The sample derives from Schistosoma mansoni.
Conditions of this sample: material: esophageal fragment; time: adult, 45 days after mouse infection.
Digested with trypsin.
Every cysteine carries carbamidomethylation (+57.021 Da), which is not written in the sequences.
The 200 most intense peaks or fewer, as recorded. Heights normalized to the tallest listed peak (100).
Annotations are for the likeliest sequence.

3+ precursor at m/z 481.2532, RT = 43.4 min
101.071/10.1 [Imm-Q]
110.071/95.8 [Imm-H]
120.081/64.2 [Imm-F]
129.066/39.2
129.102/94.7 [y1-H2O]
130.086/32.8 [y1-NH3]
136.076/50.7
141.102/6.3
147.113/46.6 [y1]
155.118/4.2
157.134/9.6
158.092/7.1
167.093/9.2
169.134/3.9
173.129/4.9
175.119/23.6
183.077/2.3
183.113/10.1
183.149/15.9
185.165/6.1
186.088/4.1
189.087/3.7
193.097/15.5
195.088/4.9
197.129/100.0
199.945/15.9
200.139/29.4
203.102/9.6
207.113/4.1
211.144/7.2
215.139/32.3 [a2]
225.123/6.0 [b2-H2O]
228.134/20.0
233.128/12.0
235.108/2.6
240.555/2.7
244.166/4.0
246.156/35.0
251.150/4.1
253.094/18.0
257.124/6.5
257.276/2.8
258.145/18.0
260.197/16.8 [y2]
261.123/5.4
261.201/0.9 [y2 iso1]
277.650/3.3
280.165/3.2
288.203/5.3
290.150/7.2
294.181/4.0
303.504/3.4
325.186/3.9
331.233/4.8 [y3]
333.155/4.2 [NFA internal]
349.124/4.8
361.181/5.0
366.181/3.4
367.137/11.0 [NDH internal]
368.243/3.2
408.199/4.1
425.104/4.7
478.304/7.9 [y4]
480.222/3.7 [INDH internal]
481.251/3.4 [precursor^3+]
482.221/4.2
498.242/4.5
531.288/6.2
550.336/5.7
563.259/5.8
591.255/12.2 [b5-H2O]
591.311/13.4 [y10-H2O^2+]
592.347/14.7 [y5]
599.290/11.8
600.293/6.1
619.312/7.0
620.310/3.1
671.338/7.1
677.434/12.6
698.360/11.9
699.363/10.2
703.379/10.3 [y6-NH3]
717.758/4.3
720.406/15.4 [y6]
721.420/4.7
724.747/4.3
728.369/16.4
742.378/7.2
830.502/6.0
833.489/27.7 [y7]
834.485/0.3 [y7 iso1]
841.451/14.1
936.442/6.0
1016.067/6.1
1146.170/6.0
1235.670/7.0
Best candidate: EINDHLQNFALK (confidence 99%)
Chemical formula: C64H100N18O20
Calculated monoisotopic mass: 1440.7361 Da
Precursor error: +1.1 ppm
Matched intensity: 41%
Backbone bonds with an ion: 7 of 11
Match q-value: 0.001
Species: Schistosoma mansoni
Order not fixed by the main ion series: E1-H5
Another precursor seems to contribute: KVLVGHGGVPYIVTHDAR, charge 4, m/z 480.27; its peaks: y1 175.119, y2 246.156, y3 361.181, y4 498.242, y5 599.290, y6 698.360